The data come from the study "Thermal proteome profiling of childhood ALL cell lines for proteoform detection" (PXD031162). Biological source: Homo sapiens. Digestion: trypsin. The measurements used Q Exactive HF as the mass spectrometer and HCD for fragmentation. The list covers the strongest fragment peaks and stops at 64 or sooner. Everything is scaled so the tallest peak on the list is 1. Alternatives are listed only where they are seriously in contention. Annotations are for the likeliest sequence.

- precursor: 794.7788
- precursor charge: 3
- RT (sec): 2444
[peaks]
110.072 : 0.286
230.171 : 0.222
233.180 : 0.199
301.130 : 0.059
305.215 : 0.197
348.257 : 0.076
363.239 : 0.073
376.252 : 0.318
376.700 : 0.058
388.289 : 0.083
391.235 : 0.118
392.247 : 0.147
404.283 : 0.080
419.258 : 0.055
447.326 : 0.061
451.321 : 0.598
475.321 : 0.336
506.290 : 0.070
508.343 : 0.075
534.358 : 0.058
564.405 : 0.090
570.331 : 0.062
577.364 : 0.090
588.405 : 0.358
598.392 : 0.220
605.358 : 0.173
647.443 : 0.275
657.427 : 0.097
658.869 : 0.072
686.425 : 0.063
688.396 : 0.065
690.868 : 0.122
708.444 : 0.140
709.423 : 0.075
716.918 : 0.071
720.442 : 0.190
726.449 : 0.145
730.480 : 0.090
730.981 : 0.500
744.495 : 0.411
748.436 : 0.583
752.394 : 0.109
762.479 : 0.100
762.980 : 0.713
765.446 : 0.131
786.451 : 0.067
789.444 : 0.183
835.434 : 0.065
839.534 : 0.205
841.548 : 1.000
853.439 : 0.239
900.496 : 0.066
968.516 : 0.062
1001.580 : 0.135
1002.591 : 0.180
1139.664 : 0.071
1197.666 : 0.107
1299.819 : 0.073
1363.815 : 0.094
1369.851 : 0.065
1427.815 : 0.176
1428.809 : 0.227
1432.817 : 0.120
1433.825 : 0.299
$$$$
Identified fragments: [(451.321, "y1"), (110.072, "imm H"), (853.439, "b5"), (598.392, "y2"), (839.534, "y4"), (305.215, "intact tag"), (789.444, "b5-CH4SO"), (1002.591, "y5"), (605.358, "b3"), (726.449, "y3"), (765.446, "y10^2"), (690.868, "b10^2"), (1432.817, "y9"), (391.235, "int PPPV"), (752.394, "b4"), (577.364, "a3"), (709.423, "y3-NH3"), (716.918, "y9^2"), (1139.664, "y6"), (506.290, "b2"), (835.434, "b5-H2O"), (688.396, "b4-CH4SO"), (570.331, "y6^2"), (419.258, "b1")]
Peptide call: [TMTpro]-NSVM[Oxidation]TPPPVHYLQFK[TMTpro] - firm, 99%
PTMs: a TMTpro tag on the N-terminus, oxidation on M4 and a TMTpro tag on K15 | Chemical formula: C98[13C]14H174N22[15N]4O28S | Monoisotopic mass: 2381.3063 Da | Intensity explained: 32% | Backbone bonds with an ion: 12 of 14 | Species: Homo sapiens | Measured neutral mass: 2381.315 Da | Specificity: one end was not made by the enzyme | Residues whose order the peaks leave open: P7-V9